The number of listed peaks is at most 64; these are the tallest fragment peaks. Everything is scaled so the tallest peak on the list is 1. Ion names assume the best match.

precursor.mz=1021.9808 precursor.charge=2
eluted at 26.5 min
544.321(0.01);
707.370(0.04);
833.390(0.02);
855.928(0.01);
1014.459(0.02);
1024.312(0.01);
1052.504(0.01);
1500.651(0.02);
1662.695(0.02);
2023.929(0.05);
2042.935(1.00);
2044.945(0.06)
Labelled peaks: 833.390: y7 | 1662.695: y15 | 544.321: b5 | 707.370: b6 +Y | 1052.504: b10
Top hit: PLAVYYGSNSGTC[+57.0215]EALANR, probability 90%
Molecular formula: C87H135N25O30S
Precursor error: -2.8 ppm
Intensity explained: 8%
Bonds covered: 5 of 18
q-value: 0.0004
Taxon: Periconia digitata
Residues whose order the peaks leave open: P1-V4, G7-S10, G11-T12, C13-R19

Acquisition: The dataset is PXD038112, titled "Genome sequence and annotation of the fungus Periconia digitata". Source organism: Periconia digitata. Digestion enzyme: trypsin. The measurements were made on timsTOF Pro.